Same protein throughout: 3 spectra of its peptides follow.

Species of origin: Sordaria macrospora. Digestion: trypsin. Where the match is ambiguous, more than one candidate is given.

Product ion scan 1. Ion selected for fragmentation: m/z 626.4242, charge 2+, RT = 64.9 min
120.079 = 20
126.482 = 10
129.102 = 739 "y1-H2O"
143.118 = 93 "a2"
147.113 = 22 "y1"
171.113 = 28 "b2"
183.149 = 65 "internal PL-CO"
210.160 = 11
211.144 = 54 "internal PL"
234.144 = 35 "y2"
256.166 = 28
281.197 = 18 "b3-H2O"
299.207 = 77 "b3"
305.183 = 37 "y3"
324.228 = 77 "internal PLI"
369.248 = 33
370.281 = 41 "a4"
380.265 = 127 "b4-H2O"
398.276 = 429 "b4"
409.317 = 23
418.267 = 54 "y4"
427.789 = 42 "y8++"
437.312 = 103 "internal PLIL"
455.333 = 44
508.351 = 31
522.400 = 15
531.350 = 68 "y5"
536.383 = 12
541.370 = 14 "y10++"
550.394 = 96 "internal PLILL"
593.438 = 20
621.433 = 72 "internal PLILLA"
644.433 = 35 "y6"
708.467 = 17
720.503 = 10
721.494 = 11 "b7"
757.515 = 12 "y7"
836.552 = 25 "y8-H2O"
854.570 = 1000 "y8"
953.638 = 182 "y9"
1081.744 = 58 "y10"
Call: GIKVPLILLASK (confidence 0.99)

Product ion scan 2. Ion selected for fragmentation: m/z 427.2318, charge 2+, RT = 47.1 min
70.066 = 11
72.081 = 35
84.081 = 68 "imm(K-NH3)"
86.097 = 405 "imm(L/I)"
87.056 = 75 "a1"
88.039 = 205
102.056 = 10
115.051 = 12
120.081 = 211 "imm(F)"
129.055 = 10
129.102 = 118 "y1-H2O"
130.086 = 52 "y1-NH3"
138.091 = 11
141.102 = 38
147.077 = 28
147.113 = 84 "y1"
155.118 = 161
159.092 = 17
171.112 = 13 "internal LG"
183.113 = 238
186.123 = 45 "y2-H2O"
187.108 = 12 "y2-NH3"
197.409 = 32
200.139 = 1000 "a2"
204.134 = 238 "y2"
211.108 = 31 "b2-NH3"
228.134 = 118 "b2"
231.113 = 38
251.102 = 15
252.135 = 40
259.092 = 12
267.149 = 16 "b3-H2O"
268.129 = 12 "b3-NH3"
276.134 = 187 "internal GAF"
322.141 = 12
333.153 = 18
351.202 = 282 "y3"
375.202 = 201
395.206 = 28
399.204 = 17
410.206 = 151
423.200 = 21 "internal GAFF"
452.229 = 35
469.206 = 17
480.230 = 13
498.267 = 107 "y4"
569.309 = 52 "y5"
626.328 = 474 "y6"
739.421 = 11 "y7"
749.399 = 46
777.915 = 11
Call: NLGAFFGK (confidence 0.99)

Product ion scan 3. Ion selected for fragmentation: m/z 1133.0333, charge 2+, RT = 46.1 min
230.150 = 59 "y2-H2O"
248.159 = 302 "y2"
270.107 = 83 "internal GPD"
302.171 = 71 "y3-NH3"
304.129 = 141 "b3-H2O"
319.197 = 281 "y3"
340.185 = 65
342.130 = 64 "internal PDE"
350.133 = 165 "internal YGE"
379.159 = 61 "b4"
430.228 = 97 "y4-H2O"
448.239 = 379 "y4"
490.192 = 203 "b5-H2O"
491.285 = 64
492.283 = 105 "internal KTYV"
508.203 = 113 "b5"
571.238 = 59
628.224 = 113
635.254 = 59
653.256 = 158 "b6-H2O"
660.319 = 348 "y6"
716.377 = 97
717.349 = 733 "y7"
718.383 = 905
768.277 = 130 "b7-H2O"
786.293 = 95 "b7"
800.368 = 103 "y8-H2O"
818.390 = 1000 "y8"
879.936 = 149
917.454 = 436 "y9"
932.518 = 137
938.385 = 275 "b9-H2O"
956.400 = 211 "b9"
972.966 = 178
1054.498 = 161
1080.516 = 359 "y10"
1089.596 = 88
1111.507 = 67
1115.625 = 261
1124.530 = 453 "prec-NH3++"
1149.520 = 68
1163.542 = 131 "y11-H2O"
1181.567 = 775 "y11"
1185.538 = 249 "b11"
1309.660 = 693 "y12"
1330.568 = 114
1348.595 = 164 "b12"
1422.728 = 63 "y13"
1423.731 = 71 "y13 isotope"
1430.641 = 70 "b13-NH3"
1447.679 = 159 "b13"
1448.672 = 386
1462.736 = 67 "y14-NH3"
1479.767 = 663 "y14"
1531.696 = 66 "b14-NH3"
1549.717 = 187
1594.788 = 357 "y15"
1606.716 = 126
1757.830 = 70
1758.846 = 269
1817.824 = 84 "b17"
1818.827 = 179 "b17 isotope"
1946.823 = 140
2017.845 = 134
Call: GTYGEYDGLKTYVTGPDEATK (confidence 0.99)

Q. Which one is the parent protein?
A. Dienelactone hydrolase domain-containing protein (SMACR_05023, A0A8S9A2Q1).

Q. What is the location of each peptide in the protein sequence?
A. GTYGEYDGLKTYVTGPDEATK (106-126), NLGAFFGK (185-192), GIKVPLILLASK (261-272).

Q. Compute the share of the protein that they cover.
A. They cover 12% of the protein, 41 of its 334 residues.